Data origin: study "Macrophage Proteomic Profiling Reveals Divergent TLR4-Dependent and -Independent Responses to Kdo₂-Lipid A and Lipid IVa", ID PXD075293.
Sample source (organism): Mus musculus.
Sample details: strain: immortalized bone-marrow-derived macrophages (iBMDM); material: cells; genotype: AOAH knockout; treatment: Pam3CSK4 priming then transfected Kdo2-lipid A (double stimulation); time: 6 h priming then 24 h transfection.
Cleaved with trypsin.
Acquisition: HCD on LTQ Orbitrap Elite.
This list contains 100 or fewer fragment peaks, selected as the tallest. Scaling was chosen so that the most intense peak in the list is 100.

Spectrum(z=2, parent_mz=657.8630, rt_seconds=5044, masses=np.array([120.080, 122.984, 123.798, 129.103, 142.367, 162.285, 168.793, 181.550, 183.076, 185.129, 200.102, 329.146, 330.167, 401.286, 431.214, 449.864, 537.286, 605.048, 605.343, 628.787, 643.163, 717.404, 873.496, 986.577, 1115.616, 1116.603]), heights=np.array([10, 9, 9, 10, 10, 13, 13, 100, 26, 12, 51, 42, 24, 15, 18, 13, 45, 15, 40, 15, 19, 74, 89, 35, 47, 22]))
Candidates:
1) AQELGVGC[+57.0215]VLIR (probable)
Mods: carbamidomethylation on C8; Chemical formula: C56H99N17O17S; Precursor error: -0.8 ppm; Intensity explained: 49%; Cleavages seen: 5 of 11; Protein's organism: Mus musculus; Residues the ladder does not order: A1-Q2, G5-V6, G7-V9, L10-R12
Fragment matches:
- 401.286: y3 +LIR
- 717.404: y6 +GC[+57.0215]V
- 873.496: y8 +GV
- 986.577: y9 +L
- 1115.616: y10 +E
- 200.102: b2 +AQ
- 329.146: b3 +E
- 183.076: b2-17